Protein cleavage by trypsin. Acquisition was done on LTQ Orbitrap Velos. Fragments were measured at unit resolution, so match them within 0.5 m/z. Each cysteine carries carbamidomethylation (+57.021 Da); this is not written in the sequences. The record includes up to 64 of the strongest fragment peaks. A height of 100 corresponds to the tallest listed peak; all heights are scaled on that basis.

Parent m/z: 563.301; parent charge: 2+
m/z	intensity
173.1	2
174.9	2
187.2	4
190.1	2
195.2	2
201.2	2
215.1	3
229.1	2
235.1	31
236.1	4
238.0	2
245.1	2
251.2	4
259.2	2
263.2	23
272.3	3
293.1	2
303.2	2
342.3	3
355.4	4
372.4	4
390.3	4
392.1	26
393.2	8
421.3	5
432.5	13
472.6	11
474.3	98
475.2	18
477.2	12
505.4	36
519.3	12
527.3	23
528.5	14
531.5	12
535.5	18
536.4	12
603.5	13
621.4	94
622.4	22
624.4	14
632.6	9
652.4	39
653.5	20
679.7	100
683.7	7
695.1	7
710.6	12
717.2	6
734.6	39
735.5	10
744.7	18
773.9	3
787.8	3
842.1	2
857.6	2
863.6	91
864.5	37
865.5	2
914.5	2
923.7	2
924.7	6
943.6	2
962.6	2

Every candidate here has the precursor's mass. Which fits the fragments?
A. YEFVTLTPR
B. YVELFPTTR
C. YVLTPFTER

The answer is B.

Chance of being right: 99%
Annotation: 235.1 is a2+; 259.2 is y2-NH3+; 263.2 is b2+; 392.1 is b3+; 393.2 is b3+ isotope; 432.5 is y7++; 474.3 is y4+; 475.2 is y4+ isotope; 505.4 is b4+; 603.5 is y5-H2O+; 621.4 is y5+; 622.4 is y5+ isotope; 624.4 is a5+; 652.4 is b5+; 653.5 is b5+ isotope; 734.6 is y6+; 735.5 is y6+ isotope; 863.6 is y7+; 864.5 is y7+ isotope; 962.6 is y8+